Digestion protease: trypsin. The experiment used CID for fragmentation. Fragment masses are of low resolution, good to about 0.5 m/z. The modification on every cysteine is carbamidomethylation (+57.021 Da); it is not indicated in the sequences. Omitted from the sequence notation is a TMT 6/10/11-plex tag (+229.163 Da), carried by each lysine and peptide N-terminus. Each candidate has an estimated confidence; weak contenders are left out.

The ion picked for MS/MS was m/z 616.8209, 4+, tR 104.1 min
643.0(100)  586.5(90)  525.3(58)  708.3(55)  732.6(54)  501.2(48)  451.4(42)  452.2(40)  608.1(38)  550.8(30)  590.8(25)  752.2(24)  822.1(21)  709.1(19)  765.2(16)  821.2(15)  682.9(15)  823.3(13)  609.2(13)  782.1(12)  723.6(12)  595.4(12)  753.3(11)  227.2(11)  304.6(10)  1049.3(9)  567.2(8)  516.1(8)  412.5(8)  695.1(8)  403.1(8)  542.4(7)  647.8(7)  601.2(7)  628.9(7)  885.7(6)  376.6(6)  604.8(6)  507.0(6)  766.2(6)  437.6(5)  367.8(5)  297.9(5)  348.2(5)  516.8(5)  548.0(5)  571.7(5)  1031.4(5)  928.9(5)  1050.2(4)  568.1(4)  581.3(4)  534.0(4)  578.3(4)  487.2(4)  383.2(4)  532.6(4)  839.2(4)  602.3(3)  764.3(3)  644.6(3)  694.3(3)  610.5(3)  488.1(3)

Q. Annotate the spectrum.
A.
608.1	y(5)
304.6	y(5)^2
695.1	y(6) +S
752.2	y(7) +G
376.6	y(7)^2
1049.3	y(10) +PEA
525.3	y(10)^2
590.8	y(11)^2 +M
682.9	y(13)^2 +AL
732.6	y(14)^2 +V
782.1	y(15)^2 +V
567.2	y(16)^3 +H
765.2	b(5)
451.4	b(6)^2 +H
501.2	b(7)^2 +V
550.8	b(8)^2 +V
586.5	b(9)^2 +A
643.0	b(10)^2 +L
708.3	b(11)^2 +M
821.2	b(13)^2 +PE
928.9	b(16)^2 +AGS
609.2	y(5) 13C
753.3	y(7) 13C
766.2	b(5) 13C
1050.2	y(10) 13C

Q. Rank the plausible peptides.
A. TFTGEHVVALMPEAGSPQHAR
Certainty: 0.99
Not ruled out: none close

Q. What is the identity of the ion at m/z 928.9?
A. You are looking at b(16)^2 at m/z 928.9, which corresponds to the first 16 residues (TFTGEHVVALMPEAGS), charge 2+.

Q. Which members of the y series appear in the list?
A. y5, y6, y7, y10, y11, y13, y14, y15 and y16.

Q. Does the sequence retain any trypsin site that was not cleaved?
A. Zero.